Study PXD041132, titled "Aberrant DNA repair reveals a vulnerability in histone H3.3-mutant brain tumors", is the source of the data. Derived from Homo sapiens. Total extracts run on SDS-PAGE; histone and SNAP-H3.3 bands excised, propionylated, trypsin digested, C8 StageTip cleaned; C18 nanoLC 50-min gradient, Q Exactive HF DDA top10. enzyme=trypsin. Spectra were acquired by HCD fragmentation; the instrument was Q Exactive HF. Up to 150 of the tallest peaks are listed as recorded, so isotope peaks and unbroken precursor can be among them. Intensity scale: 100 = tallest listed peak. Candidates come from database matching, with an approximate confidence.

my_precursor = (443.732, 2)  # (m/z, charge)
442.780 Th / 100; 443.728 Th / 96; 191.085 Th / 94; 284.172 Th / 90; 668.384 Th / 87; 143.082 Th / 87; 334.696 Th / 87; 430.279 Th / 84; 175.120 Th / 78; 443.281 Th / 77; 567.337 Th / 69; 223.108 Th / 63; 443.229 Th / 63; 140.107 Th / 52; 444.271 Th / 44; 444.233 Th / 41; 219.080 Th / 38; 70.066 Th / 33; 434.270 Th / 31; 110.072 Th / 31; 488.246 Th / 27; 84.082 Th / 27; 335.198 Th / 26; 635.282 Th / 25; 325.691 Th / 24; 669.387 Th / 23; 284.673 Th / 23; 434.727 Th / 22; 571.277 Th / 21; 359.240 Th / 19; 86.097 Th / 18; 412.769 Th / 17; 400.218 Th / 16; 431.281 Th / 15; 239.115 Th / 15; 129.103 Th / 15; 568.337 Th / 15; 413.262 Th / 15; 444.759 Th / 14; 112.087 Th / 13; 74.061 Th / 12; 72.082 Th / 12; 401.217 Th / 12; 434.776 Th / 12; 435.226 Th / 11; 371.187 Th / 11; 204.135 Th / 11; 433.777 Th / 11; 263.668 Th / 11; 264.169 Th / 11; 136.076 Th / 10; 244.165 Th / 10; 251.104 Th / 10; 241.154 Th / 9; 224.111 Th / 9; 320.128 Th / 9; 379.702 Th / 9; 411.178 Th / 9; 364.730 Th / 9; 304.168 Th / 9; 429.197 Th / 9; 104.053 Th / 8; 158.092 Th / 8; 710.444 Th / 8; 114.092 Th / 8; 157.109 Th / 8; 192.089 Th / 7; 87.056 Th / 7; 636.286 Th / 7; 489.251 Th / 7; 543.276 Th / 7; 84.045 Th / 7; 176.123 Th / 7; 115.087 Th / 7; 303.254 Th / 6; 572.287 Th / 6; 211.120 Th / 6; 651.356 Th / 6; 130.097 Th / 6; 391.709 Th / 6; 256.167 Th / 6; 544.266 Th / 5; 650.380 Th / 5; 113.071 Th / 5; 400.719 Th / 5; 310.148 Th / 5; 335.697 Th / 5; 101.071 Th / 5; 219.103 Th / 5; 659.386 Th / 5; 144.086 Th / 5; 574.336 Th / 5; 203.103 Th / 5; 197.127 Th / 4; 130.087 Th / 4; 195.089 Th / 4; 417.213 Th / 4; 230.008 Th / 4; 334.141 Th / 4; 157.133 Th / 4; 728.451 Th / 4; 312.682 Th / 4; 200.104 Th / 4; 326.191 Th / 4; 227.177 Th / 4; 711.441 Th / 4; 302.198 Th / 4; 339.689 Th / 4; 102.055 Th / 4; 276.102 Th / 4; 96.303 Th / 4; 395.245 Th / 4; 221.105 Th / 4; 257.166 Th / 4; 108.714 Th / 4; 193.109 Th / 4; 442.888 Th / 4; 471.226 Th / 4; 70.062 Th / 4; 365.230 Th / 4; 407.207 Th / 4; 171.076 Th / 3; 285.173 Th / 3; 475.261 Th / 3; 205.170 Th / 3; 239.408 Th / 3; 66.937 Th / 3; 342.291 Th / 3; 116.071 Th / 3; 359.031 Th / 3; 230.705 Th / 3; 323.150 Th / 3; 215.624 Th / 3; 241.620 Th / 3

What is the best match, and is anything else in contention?
SMTHAK[Propionyl]R, probable

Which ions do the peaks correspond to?
191.09 a2, 284.17 y4^2+, 668.38 y5, 334.70 y5^2+, 430.28 y3, 175.12 y1, 567.34 y4, 219.08 b2, 110.07 H immonium, 335.20 y5^2+ isotope, 325.69 y5-H2O^2+, 669.39 y5 isotope, 284.67 y4^2+ isotope, 434.73 prec-H2O^2+, 359.24 y2, 400.22 y6^2+, 431.28 y3 isotope, 239.12 int TH, 568.34 y4 isotope, 112.09 R-NH3 immonium, 74.06 T immonium, 435.23 prec-H2O^2+ isotope, 320.13 b3, 104.05 M immonium, 158.09 y1-NH3, 157.11 y1-H2O, 192.09 a2 isotope, 176.12 y1 isotope, 211.12 int TH-CO, 651.36 y5-NH3, 256.17 int AK[Propionyl], 650.38 y5-H2O, 400.72 y6^2+ isotope, 335.70 y5^2+ 2nd isotope, 326.19 y5-H2O^2+ isotope, 221.11 int TH-H2O, 285.17 y4^2+ 2nd isotope